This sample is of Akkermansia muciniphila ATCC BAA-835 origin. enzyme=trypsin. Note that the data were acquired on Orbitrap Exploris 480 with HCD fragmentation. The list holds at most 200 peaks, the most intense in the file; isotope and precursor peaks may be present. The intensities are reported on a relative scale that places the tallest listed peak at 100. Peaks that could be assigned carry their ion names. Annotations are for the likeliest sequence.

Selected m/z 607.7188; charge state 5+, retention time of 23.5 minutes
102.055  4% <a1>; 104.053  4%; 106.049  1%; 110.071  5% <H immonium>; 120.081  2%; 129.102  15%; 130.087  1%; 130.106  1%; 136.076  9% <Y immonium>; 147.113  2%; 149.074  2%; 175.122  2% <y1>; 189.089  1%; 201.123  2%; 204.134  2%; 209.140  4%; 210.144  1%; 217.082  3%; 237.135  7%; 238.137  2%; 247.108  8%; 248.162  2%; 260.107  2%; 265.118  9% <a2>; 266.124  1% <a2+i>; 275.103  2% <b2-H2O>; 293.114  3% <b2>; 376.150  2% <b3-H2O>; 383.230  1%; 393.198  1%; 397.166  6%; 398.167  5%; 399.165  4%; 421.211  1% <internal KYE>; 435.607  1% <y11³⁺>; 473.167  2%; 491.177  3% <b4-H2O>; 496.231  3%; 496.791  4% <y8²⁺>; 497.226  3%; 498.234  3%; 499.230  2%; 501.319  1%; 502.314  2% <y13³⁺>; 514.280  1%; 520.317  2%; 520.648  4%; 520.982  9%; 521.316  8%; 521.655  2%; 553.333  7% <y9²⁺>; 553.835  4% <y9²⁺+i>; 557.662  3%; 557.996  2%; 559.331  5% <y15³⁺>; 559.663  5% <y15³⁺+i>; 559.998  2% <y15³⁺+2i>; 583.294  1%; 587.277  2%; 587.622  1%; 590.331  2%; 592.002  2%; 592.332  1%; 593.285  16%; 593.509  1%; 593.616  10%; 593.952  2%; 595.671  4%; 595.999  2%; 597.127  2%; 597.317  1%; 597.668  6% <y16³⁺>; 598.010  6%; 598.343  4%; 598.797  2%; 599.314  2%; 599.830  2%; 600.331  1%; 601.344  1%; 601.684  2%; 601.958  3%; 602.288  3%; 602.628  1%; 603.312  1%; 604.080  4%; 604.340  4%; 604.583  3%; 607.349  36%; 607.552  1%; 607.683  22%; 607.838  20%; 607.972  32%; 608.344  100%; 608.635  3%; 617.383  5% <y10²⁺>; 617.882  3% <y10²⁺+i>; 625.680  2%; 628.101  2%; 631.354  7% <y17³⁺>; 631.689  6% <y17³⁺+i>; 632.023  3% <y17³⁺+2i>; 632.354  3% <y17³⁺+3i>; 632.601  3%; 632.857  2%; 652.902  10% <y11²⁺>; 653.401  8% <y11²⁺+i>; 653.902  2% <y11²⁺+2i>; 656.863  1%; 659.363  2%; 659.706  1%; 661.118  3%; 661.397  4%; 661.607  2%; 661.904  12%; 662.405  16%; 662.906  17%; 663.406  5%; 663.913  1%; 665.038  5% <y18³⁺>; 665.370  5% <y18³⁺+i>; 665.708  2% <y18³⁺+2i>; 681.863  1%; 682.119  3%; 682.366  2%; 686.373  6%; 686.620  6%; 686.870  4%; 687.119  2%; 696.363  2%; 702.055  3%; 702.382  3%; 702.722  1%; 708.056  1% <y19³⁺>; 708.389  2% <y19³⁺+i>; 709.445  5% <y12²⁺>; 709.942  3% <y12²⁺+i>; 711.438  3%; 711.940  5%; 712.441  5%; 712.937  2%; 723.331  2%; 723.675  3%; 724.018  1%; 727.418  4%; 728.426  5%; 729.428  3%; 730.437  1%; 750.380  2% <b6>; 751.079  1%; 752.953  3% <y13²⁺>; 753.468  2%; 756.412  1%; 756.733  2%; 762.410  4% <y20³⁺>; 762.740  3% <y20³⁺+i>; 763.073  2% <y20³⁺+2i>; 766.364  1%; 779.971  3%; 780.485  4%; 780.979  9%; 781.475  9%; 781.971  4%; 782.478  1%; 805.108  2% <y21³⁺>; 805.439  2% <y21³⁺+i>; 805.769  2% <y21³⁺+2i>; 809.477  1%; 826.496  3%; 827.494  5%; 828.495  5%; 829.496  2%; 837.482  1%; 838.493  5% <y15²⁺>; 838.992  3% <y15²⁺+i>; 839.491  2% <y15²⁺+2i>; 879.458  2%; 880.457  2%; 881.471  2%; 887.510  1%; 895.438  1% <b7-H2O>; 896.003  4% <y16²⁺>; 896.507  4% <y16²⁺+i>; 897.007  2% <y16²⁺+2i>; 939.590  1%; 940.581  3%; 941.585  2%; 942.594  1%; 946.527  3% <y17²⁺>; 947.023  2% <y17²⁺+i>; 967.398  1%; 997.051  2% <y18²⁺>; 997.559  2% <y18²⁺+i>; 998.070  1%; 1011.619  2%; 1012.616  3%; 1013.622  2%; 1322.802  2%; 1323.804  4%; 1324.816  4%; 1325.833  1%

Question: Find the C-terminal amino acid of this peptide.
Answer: Arginine, R.

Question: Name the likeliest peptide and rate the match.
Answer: EYTDIKYETTDNGSIAKITINRPHVR
Reliability: confident

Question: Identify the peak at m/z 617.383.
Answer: The annotation at m/z 617.383 is y10²⁺, which stands for the last 10 residues (KITINRPHVR), charge 2+.

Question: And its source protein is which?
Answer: 1,4-dihydroxy-2-naphthoyl-CoA synthase (menB, B2UMY4), residues 10 to 35.

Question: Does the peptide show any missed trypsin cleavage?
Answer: 2, located after K6 and K17.